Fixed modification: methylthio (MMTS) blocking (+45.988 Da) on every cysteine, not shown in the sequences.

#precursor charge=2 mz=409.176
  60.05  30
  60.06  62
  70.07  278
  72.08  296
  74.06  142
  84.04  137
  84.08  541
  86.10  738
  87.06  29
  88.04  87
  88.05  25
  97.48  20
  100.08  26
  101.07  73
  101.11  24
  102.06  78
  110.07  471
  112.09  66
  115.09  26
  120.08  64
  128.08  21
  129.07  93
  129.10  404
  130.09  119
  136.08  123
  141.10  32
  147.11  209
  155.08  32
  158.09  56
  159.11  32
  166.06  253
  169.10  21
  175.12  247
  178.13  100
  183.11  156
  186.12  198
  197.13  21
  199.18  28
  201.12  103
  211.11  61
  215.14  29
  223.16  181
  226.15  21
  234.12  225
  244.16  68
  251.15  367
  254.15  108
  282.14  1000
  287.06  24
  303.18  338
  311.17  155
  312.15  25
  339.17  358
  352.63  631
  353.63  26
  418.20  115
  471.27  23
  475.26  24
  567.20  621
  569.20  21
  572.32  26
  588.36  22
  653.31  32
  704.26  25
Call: LHCDGAR
Assignment confidence: firm
Mods: only the fixed ones
Chemical formula: C31H52N12O10S2
Theoretical neutral mass: 816.3371 Da
Explained intensity: 39%
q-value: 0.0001
Organism: Saccharomyces cerevisiae
Neutral mass: 816.337 Da
Peak annotations:
86.10 immonium L/I
88.04 immonium D
110.07 immonium H
112.09 immonium R-NH3
158.09 y(1)-NH3
175.12 y(1)
223.16 a(2)
251.15 b(2)
303.18 y(3)
352.63 y(6)++
418.20 y(4)
567.20 y(5)
704.26 y(6)

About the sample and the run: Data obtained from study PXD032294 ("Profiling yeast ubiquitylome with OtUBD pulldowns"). Sample origin: Saccharomyces cerevisiae. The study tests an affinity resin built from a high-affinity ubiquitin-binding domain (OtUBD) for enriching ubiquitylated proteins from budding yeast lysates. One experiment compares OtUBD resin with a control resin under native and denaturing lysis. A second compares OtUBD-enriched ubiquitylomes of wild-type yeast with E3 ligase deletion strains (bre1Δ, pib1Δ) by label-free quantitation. Digestion protease: trypsin. Mass spectrometer used: Q Exactive.